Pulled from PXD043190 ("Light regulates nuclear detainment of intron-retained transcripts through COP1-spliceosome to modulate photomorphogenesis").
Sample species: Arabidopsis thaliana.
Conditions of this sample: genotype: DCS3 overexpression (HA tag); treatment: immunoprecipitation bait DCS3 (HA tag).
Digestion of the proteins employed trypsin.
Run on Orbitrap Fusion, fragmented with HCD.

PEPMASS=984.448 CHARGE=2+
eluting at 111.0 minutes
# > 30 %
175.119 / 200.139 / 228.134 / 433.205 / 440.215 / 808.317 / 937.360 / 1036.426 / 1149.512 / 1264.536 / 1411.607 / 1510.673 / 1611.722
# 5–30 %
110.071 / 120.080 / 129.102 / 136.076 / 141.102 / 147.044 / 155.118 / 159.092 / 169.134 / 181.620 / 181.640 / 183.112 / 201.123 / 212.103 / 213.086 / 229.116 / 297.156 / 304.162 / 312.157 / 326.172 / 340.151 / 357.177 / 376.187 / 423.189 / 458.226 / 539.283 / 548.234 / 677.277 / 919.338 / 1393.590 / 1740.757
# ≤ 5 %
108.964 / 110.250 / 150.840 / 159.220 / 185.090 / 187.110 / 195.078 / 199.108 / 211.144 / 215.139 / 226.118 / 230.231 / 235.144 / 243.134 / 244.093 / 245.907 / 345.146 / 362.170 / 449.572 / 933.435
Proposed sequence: NIETVFDLVEMEDEER, probability 99%
Elemental formula: C83H130N20O33S | Explained intensity: 80% | Neutral mass: 1966.881 Da | Order not shown by the fragments: N1-I2
Assigned peaks: 175.119 [y1], 304.162 [y2], 433.205 [y3], 548.234 [y4], 677.277 [y5], 808.317 [y6], 937.360 [y7], 1036.426 [y8], 1149.512 [y9], 1264.536 [y10], 1411.607 [y11], 1510.673 [y12], 1611.722 [y13], 1740.757 [y14], 228.134 [b2], 357.177 [b3], 458.226 [b4], 919.338 [y7-H2O], 1393.590 [y11-H2O], 340.151 [b3-NH3], 440.215 [b4-H2O], 539.283 [b5-H2O], 200.139 [a2], 183.112 [internal TV-H2O], 201.123 [internal TV], 215.139 [internal IE-CO], 229.116 [internal DL], 243.134 [internal IE], 362.170 [internal VFD], 376.187 [internal FDL], 120.080 [Imm-F]